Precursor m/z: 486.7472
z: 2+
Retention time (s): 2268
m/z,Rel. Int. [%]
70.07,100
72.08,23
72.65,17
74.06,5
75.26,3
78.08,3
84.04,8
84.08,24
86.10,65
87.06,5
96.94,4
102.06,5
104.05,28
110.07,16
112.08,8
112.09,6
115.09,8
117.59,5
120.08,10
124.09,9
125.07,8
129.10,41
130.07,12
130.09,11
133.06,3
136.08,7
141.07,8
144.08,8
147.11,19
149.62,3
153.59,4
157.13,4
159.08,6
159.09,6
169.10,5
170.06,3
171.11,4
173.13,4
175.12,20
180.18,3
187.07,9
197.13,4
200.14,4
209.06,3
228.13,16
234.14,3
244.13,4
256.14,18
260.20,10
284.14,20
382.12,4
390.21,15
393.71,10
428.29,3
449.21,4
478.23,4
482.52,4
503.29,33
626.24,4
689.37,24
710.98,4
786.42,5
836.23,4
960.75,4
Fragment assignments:
- y1 +R, 175.12
- y4 +SGA, 390.21
- y5 +L, 503.29
- y6 +W, 689.37
- y7 +P, 786.42
- y7^2, 393.71
- b2 +AD, 187.07
- a2, 159.08
- prec-NH3^2, 478.23
- immonium P, 70.07
- immonium L/I, 86.10
- immonium R-NH3, 112.09
- immonium W, 159.09
Possible peptides:
1. ADPWLSGAR, probability 0.99
Formula: C43H65N13O13 | Calculated mass: 971.4825 Da | Precursor mass error: -2.7 ppm | Share of listed intensity explained: 41% | Bond coverage: 5 of 8 | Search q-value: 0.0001 | Protein: Diaminopimelate decarboxylase (NITMOv2_3385, A0A0K2GGN1) | Residues: 276-284 | Taxon: Nitrospira moscoviensis | Observed mass: 971.480 Da

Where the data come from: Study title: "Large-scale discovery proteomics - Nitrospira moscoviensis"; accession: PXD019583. In terms of species, the sample is from Nitrospira moscoviensis. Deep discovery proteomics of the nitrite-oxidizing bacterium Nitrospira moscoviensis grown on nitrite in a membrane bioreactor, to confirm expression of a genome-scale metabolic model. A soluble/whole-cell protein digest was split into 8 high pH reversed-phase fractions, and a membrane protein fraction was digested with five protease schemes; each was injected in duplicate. Recorded for this sample: run type: fraction series; strain: M-1; genome: NZ_CP011801.1; material: cells; medium: NOB mineral salts medium with nitrite; setting: membrane bioreactor, steady state; extract: soluble protein fraction, high pH reversed-phase fractionated; fraction: high pH fraction 4. The sample was digested using trypsin. Spectrometer: Q Exactive.